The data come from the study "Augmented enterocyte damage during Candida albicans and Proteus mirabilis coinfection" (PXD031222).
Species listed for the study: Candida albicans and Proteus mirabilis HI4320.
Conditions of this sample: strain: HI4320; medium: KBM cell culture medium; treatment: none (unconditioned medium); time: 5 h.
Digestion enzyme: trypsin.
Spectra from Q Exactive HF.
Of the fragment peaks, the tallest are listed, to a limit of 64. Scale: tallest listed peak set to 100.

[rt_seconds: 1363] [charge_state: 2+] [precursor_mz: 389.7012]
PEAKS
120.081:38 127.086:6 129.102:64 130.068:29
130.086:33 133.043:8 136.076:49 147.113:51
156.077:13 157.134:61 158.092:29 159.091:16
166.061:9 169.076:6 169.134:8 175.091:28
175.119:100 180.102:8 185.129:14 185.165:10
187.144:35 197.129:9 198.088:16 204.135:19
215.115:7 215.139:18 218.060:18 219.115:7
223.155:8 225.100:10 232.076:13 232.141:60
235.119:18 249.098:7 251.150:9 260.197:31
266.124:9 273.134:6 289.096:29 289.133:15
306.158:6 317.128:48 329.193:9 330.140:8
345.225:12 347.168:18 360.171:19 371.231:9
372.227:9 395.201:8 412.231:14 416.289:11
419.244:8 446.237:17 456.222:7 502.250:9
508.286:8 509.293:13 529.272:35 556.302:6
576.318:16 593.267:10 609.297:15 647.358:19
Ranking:
* MAC(+57.02)GVIK, 0.90
Monoisotopic mass: 777.3877 Da
Share of listed intensity explained: 21%
Source protein: Superoxide dismutase [Cu-Zn] (sodC, B4EW24)
Residues: 168-174
Protein's organism: Proteus mirabilis
Precursor neutral mass: 777.388 Da
Order not shown by the fragments: G4-V5
Ion assignments: {"147.113": "y_1+", "260.197": "y_2+", "416.289": "y_4+", "576.318": "y_5+", "647.358": "y_6+", "129.102": "y_1-H2O+", "130.086": "y_1-NH3+", "175.091": "a_2+", "133.043": "imm C(cam)"}